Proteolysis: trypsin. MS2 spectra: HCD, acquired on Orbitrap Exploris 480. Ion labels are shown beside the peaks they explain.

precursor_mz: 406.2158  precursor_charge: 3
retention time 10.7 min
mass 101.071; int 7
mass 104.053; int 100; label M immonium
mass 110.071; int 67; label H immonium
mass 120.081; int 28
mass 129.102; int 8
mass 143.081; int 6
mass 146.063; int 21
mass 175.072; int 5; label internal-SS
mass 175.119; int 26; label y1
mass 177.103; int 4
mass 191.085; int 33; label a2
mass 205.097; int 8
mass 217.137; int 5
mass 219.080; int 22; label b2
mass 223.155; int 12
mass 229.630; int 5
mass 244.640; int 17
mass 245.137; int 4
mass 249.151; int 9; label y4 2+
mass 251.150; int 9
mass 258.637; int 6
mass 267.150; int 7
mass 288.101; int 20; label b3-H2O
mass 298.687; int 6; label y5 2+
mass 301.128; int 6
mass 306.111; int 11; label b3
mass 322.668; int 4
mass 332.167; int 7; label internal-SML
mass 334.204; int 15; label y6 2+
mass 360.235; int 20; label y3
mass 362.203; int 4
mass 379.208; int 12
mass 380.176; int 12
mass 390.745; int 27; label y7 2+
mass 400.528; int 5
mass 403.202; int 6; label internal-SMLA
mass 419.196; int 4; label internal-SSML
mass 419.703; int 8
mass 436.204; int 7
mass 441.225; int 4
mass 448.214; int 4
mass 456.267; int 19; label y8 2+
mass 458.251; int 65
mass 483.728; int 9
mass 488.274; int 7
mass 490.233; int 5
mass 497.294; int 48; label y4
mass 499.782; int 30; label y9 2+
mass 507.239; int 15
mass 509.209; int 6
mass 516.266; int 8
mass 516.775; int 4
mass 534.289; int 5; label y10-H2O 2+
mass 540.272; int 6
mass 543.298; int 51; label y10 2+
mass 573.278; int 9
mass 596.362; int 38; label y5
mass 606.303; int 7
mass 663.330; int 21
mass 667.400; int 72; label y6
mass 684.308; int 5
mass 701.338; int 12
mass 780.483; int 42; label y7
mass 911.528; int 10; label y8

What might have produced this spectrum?
1. MSSMLAVHGKR: confident
Probably mixed in: HLAGHQDPWR [z=3] - b2 251.150, b4 379.208, y3 458.251, b5 516.266, y4 573.278, y5 701.338